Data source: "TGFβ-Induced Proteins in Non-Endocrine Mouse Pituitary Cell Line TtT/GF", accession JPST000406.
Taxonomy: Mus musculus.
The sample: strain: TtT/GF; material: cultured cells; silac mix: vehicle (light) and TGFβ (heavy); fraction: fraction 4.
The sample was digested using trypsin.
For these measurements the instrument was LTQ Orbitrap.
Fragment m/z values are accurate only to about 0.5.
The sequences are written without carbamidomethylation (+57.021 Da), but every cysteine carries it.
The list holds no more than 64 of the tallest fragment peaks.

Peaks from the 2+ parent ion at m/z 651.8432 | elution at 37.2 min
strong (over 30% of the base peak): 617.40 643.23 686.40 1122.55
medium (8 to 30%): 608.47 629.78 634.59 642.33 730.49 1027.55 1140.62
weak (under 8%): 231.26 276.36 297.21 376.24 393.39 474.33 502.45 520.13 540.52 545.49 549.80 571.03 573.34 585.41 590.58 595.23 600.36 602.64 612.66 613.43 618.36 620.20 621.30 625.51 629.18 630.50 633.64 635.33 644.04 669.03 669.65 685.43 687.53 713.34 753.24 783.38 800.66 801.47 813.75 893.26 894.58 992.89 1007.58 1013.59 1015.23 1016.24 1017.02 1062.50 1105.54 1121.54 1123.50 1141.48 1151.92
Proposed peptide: R[Label:13C(6)]LPEDLYNDR[Label:13C(6)], probability 99%
Modifications: a heavy SILAC label on R1 and a heavy SILAC label on R10
Elemental formula: C43[13C]12H87N17O19
Calculated mass: 1301.6767 Da
Explained intensity: 70%
Bond coverage: 7 of 9
Source protein: Cytochrome b-c1 complex subunit 7 (Uqcrb, Q9D855)
Residues: 50-59
Taxon: Mus musculus
Measured neutral mass: 1301.672 Da
Order not shown by the fragments: P3-E4, Y7-N8
Fragment annotation:
617.40	b5
686.40	y5
643.23	prec-H2O++
1122.55	b9
1027.55	y8
1140.62	y9
730.49	b6
502.45	b4
801.47	y6
1007.58	b8
600.36	b5-NH3
1105.54	b9-NH3
618.36	b5 M+1
687.53	y5 M+1
571.03	y9++
573.34	y4
474.33	a4
783.38	y6-H2O
276.36	b2
1141.48	y9 M+1